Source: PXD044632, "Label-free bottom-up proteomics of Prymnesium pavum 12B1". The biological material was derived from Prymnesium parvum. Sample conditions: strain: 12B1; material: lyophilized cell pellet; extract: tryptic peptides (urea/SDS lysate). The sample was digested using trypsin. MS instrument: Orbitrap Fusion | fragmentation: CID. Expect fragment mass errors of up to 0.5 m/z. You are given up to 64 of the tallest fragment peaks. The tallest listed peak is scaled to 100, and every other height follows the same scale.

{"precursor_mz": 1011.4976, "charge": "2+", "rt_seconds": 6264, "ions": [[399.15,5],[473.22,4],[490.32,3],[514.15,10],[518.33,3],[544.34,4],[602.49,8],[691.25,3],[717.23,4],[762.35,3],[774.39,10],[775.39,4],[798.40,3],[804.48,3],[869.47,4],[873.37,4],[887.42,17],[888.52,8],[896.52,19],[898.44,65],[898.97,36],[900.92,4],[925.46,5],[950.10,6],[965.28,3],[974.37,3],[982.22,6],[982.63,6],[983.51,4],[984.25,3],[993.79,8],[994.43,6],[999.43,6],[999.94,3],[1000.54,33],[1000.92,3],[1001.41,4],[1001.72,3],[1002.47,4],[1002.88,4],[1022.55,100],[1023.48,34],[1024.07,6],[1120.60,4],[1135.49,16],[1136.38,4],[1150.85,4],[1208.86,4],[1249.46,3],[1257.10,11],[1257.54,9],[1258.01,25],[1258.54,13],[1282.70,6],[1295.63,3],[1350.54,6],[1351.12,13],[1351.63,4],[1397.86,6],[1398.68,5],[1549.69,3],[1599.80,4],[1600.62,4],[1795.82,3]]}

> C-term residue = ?
That is arginine (R).

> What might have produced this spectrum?
* LLPVSDDFLPYC[Carbamidomethyl]EQVAR: high

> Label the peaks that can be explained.
473.22 (y4), 602.49 (y5), 762.35 (y6), 869.47 (b8-H2O), 887.42 (b8), 888.52 (b8 iso1), 898.44 (y15^2), 925.46 (y7), 982.63 (b9-H2O), 983.51 (b9-H2O iso1), 1000.54 (b9), 1022.55 (y8), 1023.48 (y8 iso1), 1135.49 (y9), 1136.38 (y9 iso1), 1282.70 (y10), 1397.86 (y11), 1398.68 (y11 iso1), 1549.69 (b13), 1599.80 (y13), 1600.62 (y13 iso1), 1795.82 (y15)